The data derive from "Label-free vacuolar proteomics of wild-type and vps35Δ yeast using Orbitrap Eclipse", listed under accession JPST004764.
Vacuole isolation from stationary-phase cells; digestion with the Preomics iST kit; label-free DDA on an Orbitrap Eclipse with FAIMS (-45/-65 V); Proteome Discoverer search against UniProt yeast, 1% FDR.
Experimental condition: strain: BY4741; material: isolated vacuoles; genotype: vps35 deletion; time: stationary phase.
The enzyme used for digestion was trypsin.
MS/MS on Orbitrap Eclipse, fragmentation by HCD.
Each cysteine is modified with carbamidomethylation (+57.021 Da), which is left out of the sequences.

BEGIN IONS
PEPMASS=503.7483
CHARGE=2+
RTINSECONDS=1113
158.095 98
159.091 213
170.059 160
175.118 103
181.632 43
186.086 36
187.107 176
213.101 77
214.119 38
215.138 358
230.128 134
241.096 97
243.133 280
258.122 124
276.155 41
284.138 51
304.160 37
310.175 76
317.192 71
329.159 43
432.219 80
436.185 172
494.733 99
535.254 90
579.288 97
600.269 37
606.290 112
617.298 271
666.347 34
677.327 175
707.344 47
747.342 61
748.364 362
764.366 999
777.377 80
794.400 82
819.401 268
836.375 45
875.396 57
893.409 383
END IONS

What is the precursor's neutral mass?
Applying (m/z − 1.00728) × 2 yields 1005.482 Da.

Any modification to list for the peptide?
None.

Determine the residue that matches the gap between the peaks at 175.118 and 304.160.
Gap of 129.042 observed, consistent with residue mass 129.043 for glutamate (E).

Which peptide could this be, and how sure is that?
IEFNAQER (secure, 99%)

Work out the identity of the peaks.
y1+ 175.118, internal NA 186.086, a2+ 215.138, b2+ 243.133, y2+ 304.160, y3+ 432.219, y5-NH3+ 600.269, y5+ 617.298, y6-NH3+ 747.342, y6+ 764.366, y7-H2O+ 875.396, y7+ 893.409

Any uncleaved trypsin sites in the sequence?
It has none.

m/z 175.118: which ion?
Identity of m/z 175.118: y1+ - the last residue (R), charge 1+.

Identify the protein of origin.
Myosin tail region-interacting protein MTI1 (BBC1, P47068), residues 907 to 914.